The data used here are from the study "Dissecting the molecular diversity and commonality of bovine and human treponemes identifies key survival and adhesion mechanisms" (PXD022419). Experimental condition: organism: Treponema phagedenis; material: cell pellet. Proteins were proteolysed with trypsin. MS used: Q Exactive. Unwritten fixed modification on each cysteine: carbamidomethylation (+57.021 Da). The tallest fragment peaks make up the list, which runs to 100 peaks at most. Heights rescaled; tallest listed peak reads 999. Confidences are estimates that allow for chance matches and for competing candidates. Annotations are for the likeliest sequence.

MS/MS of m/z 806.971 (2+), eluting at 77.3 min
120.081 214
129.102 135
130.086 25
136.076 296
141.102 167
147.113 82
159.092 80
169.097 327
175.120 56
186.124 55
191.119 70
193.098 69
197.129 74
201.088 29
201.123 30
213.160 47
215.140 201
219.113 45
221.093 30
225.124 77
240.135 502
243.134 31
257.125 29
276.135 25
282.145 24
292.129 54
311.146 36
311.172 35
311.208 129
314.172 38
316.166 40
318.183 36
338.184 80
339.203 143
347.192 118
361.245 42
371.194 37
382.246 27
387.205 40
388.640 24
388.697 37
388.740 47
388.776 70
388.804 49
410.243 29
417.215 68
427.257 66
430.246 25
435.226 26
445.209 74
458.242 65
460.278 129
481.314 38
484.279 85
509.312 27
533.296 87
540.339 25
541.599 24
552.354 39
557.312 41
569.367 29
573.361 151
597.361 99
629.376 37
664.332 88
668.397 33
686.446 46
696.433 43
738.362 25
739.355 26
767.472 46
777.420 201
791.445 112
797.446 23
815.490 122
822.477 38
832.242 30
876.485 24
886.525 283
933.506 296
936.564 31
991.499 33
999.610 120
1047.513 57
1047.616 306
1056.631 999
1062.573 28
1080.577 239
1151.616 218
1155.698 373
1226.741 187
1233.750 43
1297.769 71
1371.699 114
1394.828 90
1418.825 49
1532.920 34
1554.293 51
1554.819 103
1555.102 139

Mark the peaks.
- y1+ +K, 147.113
- y3+ +AE, 347.192
- y4+ +I, 460.278
- y5+ +L, 573.361
- y6+ +I, 686.446
- y7+ +E, 815.490
- y8+ +A, 886.525
- y9+ +I, 999.610
- y10+ +G, 1056.631
- y11+ +V, 1155.698
- y12+ +A, 1226.741
- y13+ +A, 1297.769
- y14+ +P, 1394.828
- b2+ +FA, 219.113
- b3+ +P, 316.166
- b4+ +A, 387.205
- b5+ +A, 458.242
- b6+ +V, 557.312
- y1-H2O+, 129.102
- y1-NH3+, 130.086
- a2+, 191.119
- a5+, 430.246
- int(APA), 240.135
- int(APAA), 311.172
- int(IAE), 314.172
- int(PAAV), 339.203
- int(GIAE), 371.194
- int(IAEI), 427.257
- int(PAAVGI), 509.312
- imm. F, 120.081

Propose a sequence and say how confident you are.
FAPAAVGIAEILIAEK, probability 0.99
Looks chimeric with: EIGYAFGVLMGDTLK, charge 2, m/z 807.42; its peaks: b2+ 243.134, y3+ 361.245, y5+ 533.296, y6+ 664.332, y7+ 777.420, y8+ 876.485, y9+ 933.506, y10+ 1080.577, y11+ 1151.616, y13+ 1371.699